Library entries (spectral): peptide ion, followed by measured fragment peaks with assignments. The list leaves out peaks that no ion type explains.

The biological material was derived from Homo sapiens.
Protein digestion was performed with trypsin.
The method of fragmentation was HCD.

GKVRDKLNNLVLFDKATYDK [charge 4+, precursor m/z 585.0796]
72.081 72 Imm-V
84.081 68 Imm-K-17
86.097 77 Imm-L/I
87.056 6 Imm-N
88.040 9 Imm-D
120.081 42 Imm-F
129.102 100 y1-18
130.086 28 y1-17
136.076 12 Imm-Y
147.113 39 y1
185.164 10 int LV-28
186.124 7 b2
200.139 18 int KA
213.160 9 int LV
228.134 10 int LN
229.092 6 int NN
244.129 10 y2-18
262.140 16 y2
342.177 6 int LNN
363.195 13 y6^2+
390.248 13 b7-18^2+
399.253 10 b7^2+
420.708 6 y7^2+
425.203 8 y3
456.278 7 b8^2+
494.243 10 y8^2+
504.783 7 b9-17^2+
513.295 10 b9^2+
526.251 17 y4
550.785 11 y9^2+
561.327 12 b10-17^2+
569.838 34 b10^2+
580.578 14 parent-18^4+
580.825 33 parent-17^4+
581.074 27 parent-17^4+ isotope
597.285 30 y5
600.318 8 y10^2+
610.859 11 b11-17^2+
619.372 32 b11^2+
675.913 22 b12^2+
725.384 9 y6
806.966 9 b14^2+
840.413 6 y7
Conf.: secure, 99%

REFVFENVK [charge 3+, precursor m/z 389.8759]
112.087 2 Imm-R-17
120.081 68 Imm-F
129.102 5 y1-18
130.086 4 y1-17
147.113 10 y1
186.124 6 int NV-28
214.118 2 int NV
226.082 3 int EN-18
228.171 1 y2-18
244.092 8 int EN
246.181 7 y2
249.123 6 int EF-28
258.156 3 a2
269.124 3 b2-17
277.118 11 int EF
286.151 33 b2
318.671 7 y5^2+
325.150 1 int ENV-18
343.161 2 int ENV
343.198 4 y3-17
360.224 14 y3
405.224 43 a3
415.208 2 b3-18
416.190 2 b3-17
433.219 100 b3
471.255 13 y4-18
489.266 29 y4
504.292 29 a4
532.287 38 b4
618.326 1 y5-18
619.313 1 y5-17
636.334 57 y5
651.362 1 a5
679.356 4 b5
735.400 2 y6
Conf.: secure, 99%